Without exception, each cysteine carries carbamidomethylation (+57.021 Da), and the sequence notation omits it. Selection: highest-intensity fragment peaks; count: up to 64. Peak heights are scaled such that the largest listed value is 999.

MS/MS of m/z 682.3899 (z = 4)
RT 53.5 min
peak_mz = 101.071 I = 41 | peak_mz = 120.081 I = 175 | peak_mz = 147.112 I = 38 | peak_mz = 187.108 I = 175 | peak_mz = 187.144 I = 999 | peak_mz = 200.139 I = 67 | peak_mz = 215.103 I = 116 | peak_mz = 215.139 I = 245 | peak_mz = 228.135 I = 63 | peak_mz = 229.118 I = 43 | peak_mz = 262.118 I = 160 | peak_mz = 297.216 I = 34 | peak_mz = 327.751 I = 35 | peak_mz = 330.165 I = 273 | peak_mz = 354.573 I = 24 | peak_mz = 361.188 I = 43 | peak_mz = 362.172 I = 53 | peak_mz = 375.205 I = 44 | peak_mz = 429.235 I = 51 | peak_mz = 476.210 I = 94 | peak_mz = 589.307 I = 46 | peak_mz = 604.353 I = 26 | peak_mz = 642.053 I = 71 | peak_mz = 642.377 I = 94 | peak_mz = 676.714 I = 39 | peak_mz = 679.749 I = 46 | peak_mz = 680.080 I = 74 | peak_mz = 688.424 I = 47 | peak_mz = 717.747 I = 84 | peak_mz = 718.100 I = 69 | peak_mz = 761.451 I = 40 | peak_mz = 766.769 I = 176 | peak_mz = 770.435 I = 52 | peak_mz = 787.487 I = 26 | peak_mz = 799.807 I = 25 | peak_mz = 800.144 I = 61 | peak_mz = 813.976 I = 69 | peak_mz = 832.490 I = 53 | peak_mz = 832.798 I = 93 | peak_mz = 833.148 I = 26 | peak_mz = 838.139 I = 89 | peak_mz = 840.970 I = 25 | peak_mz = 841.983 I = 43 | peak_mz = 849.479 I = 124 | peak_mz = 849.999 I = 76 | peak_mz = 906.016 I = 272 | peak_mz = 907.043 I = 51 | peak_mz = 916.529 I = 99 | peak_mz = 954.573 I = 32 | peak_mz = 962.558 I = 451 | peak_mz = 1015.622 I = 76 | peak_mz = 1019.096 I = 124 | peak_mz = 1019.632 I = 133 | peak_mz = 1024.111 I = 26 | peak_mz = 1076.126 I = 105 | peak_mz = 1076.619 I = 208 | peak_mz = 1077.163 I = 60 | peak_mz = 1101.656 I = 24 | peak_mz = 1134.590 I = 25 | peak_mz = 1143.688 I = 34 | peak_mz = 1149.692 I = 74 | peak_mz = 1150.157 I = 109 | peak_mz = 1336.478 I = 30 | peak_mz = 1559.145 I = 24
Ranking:
- TLDVFNIILARQQAQVEVIRSGQK (almost certain)
Molecular formula: C120H204N36O36
Monoisotopic mass: 2725.5239 Da
Intensity explained: 74%
Backbone bonds with an ion: 12 of 23
Protein: Intermembrane lipid transfer protein VPS13C (VPS13C, Q709C8)
Location: 435-458
Protein's organism: Homo sapiens
Residues whose order the peaks leave open: T1-L2, A10-V16, V18-I19, R20-Q23
Annotated peaks:
147.112 → y1
787.487 → y7
849.479 → y15 2+
604.353 → y16 3+
962.558 → y17 2+
642.053 → y17 3+
1019.096 → y18 2+
679.749 → y18 3+
1076.126 → y19 2+
717.747 → y19 3+
766.769 → y20 3+
799.807 → y21 3+
838.139 → y22 3+
215.139 → b2
330.165 → b3
429.235 → b4
916.529 → b8
906.016 → b16 2+
1076.619 → b19 2+
840.970 → y15-NH3 2+
187.144 → a2
187.108 → internal-DV-CO
200.139 → internal-NI-CO
215.103 → internal-DV
228.135 → internal-NI
229.118 → internal-LD
262.118 → internal-FN
361.188 → internal-VFN
362.172 → internal-DVF
375.205 → internal-FNI
101.071 → immonium Q
120.081 → immonium F
680.080 → y18 3+ isotope
800.144 → y21 3+ isotope

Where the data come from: Derived from Homo sapiens. Proteins were subjected to digestion with trypsin. Dissociation method: HCD.